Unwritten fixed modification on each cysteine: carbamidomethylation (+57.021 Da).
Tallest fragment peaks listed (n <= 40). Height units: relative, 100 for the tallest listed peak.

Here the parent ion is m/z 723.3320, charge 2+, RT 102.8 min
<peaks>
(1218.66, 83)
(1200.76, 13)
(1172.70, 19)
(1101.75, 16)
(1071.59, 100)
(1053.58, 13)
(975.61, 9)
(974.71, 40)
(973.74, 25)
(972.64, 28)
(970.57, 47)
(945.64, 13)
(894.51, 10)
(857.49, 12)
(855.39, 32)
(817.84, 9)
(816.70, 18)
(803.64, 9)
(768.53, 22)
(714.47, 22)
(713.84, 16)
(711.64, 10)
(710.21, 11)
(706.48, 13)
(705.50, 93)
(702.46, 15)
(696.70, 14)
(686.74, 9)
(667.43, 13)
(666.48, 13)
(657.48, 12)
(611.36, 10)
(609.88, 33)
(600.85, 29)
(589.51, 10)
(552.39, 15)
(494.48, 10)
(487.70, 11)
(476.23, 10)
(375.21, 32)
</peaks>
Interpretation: NLFTDSTDFTER (prob. 90%)
Modified residues: none
Elemental formula: C62H92N16O24
Theoretical neutral mass: 1444.6470 Da
Error: +1.7 ppm
Residues whose order the peaks leave open: F9-R12
Annotation:
552.39,y4
667.43,y5
768.53,y6
855.39,y7
970.57,y8
1071.59,y9
1218.66,y10
609.88,y10++
666.48,y11++
375.21,b3
476.23,b4
894.51,b8
1053.58,y9-H2O
714.47,precursor-H2O++

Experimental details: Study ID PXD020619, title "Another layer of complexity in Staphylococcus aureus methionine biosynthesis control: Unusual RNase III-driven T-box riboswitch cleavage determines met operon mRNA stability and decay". The sample was taken from Staphylococcus aureus subsp. aureus str. Newman. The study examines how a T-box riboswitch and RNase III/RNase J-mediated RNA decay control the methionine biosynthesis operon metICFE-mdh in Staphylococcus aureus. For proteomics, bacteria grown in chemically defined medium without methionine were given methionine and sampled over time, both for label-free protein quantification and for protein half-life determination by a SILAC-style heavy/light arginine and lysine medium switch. Protease used: trypsin. Ions fragmented via CID. Fragment masses are of low resolution, good to about 0.5 m/z.